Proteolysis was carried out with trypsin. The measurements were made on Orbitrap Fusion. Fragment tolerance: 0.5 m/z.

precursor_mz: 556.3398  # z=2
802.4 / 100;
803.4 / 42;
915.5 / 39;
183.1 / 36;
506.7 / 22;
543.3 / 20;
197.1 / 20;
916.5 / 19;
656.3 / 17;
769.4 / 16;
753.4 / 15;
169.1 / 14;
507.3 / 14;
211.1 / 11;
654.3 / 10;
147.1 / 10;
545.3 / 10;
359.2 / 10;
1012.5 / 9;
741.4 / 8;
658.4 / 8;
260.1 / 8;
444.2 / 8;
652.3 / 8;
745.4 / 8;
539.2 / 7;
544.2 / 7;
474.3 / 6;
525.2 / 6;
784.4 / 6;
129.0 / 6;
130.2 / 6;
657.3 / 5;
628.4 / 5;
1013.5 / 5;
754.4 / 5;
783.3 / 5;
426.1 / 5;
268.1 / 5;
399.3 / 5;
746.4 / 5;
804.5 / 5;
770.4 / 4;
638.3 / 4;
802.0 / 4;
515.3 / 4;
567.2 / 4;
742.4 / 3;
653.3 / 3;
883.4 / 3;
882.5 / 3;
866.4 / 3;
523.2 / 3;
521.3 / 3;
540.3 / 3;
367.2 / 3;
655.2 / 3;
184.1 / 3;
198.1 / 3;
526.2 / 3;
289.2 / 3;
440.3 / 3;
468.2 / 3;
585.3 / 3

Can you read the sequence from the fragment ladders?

Converting the precursor at m/z 556.3398 (2+) to neutral mass gives 1110.665 Da.

Reading from the C-terminal end, the y series starts at water plus a proton (19.018):
y1 147.1: +128.1 = K/Q
y2 260.1: +113.0 = L/I
y3 359.2: +99.1 = V
y4 474.3: +115.1 = D
y5 545.3: +71.0 = A
y6 658.4: +113.1 = L/I
y7 745.4: +87.0 = S
y8 802.4: +57.0 = G
y9 915.5: +113.1 = L/I
y10 1012.5: +97.0 = P
Last y ion to MH+: 99.2 = V

b fragments, read from the N-terminus, starting with one proton (1.007):
b2 197.1: +196.1 = possibly P + V (order not shown)
b4 367.2: +170.1 = possibly A + V, or G + L/I (order not shown)
b6 567.2: +200.0 = possibly A + E, or L/I + S, or T + V (order not shown)
b7 638.3: +71.1 = A
b8 753.4: +115.1 = D
MH+ minus water minus the last b ion: 340.3 = unidentified residues

The matching sequence is VPIGSLADVLK, which has a calculated mass of 1110.665 Da. The ladders do not distinguish L from I or K from Q.

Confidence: confident, 99%
Peak annotations:
y1 147.1
a2 169.1
b2 197.1
y2 260.1
y3 359.2
b4 367.2
y4 474.3
y10 2+ 506.7
y5 545.3
b6 567.2
b7 638.3
y6 658.4
y7 745.4
y7 13C 746.4
b8 753.4
b8 13C 754.4
y8-H2O 784.4
y8 802.4
y8 13C 803.4
y9 915.5
y9 13C 916.5
y10 1012.5
y10 13C 1013.5